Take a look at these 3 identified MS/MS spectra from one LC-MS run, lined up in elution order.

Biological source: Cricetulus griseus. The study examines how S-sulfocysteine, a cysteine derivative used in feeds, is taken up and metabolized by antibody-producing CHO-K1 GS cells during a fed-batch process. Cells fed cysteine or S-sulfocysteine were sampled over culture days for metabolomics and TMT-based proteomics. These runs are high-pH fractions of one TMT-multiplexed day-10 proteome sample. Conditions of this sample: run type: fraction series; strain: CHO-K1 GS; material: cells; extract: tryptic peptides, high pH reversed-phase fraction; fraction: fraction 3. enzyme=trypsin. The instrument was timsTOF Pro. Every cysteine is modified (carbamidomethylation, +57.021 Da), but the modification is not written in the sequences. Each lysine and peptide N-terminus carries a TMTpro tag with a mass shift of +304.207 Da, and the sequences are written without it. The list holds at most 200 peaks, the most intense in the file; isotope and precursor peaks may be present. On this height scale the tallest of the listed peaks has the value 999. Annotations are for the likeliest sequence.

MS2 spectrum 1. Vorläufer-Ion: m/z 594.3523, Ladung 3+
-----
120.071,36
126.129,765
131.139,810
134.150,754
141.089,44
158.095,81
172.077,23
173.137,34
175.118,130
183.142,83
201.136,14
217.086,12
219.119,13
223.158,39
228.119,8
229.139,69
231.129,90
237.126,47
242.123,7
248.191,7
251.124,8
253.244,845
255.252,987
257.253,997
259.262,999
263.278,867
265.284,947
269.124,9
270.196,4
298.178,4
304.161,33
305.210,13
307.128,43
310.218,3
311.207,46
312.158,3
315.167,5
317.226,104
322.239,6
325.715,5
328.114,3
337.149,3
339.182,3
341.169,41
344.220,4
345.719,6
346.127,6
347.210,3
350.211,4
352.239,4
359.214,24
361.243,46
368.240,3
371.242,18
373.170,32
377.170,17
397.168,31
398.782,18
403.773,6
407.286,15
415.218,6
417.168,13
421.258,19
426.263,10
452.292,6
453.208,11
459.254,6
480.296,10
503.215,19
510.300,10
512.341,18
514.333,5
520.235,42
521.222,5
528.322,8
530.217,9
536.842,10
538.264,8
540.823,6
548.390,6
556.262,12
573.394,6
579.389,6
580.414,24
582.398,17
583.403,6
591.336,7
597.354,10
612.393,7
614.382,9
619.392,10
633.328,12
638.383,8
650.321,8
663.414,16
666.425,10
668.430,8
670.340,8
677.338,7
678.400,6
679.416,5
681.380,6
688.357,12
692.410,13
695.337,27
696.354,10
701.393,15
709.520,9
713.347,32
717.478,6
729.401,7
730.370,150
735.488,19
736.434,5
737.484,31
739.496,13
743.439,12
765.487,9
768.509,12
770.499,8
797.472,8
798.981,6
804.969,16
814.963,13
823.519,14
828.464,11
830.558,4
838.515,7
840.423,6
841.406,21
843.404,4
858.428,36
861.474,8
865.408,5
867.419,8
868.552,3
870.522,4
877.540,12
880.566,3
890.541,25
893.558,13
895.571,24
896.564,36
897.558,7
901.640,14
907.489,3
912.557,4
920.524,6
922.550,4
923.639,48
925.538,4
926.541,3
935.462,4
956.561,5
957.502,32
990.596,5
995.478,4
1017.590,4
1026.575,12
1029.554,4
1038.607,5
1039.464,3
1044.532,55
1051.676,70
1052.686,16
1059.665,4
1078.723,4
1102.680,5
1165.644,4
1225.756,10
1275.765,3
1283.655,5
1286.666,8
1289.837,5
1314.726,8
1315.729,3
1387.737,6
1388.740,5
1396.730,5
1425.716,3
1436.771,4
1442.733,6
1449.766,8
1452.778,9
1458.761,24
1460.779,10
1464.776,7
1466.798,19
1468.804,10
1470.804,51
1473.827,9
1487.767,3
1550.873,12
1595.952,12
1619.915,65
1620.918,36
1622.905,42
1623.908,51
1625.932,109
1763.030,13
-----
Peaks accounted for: 175.12 -> y1 +R, 304.16 -> y2 +E, 520.24 -> y4 +SE, 633.33 -> y5 +I, 730.37 -> y6 +P, 858.43 -> y7 +Q, 957.50 -> y8 +V, 1044.53 -> y9 +S, 1051.68 -> b4, 158.10 -> y1-NH3, 503.22 -> y4-NH3, 713.35 -> y6-NH3, 840.42 -> y7-H2O, 841.41 -> y7-NH3, 403.77 -> b2-H2O²⁺, 709.52 -> a1, 126.13 -> tag reporter, 131.14 -> tag reporter, 134.15 -> tag reporter, 1052.69 -> b4 iso1
Candidate: KSVQPISEER, fairly high, 90%
Cleavages seen: 8 of 9
Observed mass: 1780.035 Da

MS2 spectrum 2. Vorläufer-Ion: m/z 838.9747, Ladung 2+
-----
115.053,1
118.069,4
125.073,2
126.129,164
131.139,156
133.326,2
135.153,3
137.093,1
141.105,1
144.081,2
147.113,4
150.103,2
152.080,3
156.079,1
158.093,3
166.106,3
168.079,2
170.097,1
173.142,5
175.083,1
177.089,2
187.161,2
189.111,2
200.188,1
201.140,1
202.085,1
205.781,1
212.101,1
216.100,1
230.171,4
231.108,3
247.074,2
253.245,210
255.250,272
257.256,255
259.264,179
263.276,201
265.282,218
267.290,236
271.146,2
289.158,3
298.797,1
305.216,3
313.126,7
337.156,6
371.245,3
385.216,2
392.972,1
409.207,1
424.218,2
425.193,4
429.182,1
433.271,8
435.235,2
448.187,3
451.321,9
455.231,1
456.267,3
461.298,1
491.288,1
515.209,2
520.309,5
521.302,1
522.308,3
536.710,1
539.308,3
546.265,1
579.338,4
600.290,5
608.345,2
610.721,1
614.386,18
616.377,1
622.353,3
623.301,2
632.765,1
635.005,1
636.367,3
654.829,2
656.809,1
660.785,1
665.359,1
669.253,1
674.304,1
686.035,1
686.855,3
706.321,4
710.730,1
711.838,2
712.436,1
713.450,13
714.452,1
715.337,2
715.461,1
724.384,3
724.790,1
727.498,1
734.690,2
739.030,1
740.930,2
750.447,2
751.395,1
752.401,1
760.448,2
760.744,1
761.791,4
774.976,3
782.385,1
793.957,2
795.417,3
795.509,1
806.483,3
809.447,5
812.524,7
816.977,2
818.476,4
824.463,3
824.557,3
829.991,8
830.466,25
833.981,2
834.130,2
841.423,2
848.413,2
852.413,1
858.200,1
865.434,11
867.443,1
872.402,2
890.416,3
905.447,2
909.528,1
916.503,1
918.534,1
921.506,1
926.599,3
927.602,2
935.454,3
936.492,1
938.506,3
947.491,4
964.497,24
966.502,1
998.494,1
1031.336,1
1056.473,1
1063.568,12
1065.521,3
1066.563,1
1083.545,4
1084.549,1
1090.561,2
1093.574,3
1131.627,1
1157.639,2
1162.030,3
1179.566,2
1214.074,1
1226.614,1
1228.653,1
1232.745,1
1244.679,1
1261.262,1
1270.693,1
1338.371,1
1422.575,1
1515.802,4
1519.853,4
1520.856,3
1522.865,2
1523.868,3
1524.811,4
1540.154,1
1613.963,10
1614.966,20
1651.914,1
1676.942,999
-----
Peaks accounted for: 451.32 -> y1 +K, 614.39 -> y2 +Y, 713.45 -> y3 +V, 812.52 -> y4 +V, 1157.64 -> y8, 1244.68 -> y9 +S, 433.27 -> b1 +Q, 520.31 -> b2 +S, 751.40 -> b5 +SGS, 865.43 -> b6 +N, 964.50 -> b7 +V, 1063.57 -> b8 +V, 1226.61 -> b9 +Y, 909.53 -> y5-NH3, 848.41 -> b6-NH3, 830.47 -> precursor-NH3²⁺, 1676.94 -> precursor, 305.22 -> tag ion, 126.13 -> tag reporter, 131.14 -> tag reporter, 135.15 -> tag reporter, 714.45 -> y3 iso1, 752.40 -> b5 iso1
Candidate: QSSGSNVVYK, fairly high, 90%
Cleavages seen: 7 of 9
Observed mass: 1675.935 Da

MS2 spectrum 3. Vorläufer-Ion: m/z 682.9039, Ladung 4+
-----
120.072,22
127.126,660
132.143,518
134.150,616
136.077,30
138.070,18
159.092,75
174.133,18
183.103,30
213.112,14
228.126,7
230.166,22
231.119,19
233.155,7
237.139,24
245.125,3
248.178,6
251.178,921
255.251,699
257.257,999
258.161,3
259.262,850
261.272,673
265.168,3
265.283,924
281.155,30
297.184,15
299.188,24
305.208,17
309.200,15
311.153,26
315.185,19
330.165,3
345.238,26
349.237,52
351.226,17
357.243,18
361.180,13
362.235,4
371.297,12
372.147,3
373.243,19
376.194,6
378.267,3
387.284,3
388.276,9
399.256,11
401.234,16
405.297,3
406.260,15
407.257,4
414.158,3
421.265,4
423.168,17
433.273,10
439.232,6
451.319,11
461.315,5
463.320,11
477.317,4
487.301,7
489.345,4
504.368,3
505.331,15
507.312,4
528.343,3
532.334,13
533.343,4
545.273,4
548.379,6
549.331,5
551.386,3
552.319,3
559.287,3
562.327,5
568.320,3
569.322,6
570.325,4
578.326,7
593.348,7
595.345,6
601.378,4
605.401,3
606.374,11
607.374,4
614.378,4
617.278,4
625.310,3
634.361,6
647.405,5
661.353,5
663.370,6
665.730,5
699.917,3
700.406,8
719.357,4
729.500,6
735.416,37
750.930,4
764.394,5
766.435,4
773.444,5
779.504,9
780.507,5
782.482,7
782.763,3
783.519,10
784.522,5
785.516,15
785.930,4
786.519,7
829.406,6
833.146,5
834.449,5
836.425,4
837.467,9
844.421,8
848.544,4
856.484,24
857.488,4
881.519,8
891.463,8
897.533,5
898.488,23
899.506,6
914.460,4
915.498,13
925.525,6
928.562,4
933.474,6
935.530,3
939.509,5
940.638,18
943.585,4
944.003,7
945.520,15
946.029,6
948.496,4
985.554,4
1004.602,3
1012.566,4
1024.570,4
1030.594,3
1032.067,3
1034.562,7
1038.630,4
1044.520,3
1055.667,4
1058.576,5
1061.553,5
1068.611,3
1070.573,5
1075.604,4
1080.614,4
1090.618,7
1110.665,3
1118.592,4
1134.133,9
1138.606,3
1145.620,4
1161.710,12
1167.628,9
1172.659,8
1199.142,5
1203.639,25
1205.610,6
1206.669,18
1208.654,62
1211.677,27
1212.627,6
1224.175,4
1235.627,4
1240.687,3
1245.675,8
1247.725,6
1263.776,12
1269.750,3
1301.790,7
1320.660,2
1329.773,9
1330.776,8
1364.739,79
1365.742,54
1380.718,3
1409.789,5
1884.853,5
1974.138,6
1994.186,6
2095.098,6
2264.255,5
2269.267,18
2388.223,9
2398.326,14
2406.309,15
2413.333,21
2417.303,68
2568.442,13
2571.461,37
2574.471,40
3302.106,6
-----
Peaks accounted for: 451.32 -> y1 +K, 940.64 -> y3 +GK, 1055.67 -> y4 +D, 528.34 -> y4²⁺, 406.26 -> b1 +T, 505.33 -> b2 +V, 606.37 -> b3 +T, 735.42 -> b4 +E, 898.49 -> b5 +Y, 837.47 -> b9²⁺, 1038.63 -> y4-NH3, 378.27 -> a1, 136.08 -> immonium Y, 127.13 -> tag reporter, 132.14 -> tag reporter, 134.15 -> tag reporter, 607.37 -> b3 iso1
Candidate: TVTEYKVDEDGKK, fairly high, 90%
Cleavages seen: 8 of 12
Protein's organism: Cricetulus griseus
Observed mass: 2727.586 Da